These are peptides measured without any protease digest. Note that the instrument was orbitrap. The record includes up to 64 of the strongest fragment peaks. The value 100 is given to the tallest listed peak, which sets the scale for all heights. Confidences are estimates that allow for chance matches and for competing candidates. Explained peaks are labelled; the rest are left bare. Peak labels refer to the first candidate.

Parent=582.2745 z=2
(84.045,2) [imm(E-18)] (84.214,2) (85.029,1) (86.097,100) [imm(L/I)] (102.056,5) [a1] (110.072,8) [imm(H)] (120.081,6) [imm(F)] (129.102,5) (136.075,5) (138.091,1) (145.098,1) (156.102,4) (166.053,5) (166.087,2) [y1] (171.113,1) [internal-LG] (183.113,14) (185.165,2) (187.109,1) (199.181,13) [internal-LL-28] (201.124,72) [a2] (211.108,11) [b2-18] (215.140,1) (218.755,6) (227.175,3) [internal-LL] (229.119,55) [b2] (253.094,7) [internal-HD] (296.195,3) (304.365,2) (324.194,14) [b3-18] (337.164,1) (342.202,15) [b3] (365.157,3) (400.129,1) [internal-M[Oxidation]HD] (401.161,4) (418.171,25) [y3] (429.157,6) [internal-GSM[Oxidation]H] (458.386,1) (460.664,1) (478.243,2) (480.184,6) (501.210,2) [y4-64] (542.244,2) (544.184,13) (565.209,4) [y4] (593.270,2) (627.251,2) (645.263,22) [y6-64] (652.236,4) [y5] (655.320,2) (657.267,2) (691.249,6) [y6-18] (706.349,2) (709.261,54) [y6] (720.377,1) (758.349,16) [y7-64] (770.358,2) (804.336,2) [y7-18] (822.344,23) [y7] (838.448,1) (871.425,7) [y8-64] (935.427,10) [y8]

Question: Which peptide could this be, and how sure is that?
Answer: EVLLGSM[Oxidation]HDF (0.99)

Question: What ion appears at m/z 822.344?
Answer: m/z: 822.344 | Ion: y7 | Description: the last 7 residues (LGSMHDF), charge 1+

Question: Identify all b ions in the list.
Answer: b2 and b3.

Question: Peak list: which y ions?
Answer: y1, y3, y4, y5, y6, y7 and y8.

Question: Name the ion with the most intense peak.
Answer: The ion at m/z 86.097 is imm(L/I), corresponding to the immonium ion of leucine or isoleucine.